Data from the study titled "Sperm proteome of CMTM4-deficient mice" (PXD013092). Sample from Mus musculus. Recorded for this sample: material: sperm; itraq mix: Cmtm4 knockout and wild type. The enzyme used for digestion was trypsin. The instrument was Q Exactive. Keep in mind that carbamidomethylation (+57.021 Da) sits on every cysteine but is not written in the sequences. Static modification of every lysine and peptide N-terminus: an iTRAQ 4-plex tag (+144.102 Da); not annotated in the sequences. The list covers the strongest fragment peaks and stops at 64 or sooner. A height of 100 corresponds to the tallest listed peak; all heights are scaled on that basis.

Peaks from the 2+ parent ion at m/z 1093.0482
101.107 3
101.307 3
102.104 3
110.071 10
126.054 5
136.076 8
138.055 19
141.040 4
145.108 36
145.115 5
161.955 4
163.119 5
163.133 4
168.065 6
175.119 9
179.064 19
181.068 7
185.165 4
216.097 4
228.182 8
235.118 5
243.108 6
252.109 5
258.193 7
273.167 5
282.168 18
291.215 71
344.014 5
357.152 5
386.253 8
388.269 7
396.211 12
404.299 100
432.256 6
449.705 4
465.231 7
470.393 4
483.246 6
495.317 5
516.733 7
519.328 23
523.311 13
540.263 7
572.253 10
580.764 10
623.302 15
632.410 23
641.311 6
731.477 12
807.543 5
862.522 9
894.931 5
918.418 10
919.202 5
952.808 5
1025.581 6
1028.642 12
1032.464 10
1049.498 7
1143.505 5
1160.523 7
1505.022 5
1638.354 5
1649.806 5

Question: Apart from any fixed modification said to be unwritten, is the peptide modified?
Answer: None to report.

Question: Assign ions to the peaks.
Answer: 110.071 is H immonium; 136.076 is Y immonium; 145.108 is intact tag; 243.108 is int(NQ); 282.168 is b1; 291.215 is y1; 357.152 is int(NNQ); 396.211 is b2; 404.299 is y2; 465.231 is b3-H2O; 483.246 is b3; 516.733 is b8²⁺; 519.328 is y3; 540.263 is b4; 572.253 is b9-NH3²⁺; 580.764 is b9²⁺; 623.302 is b5-H2O; 632.410 is y4; 641.311 is b5; 731.477 is y5; 862.522 is y6; 918.418 is b7; 1025.581 is y7; 1032.464 is b8; 1143.505 is b9-NH3; 1160.523 is b9

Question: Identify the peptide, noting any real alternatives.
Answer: HNSGTYNNQYMVLDLK
Chance of being right: 0.99

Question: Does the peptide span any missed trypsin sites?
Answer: None were missed.

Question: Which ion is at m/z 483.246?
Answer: m/z 483.246 is identified as b3, representing the first 3 residues (HNS), charge 1+.

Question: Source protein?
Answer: Phospholipase B-like 1 (Plbd1, Q8VCI0), residues 347 to 362.

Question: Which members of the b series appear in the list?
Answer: b1, b2, b3, b4, b5, b7, b8 and b9.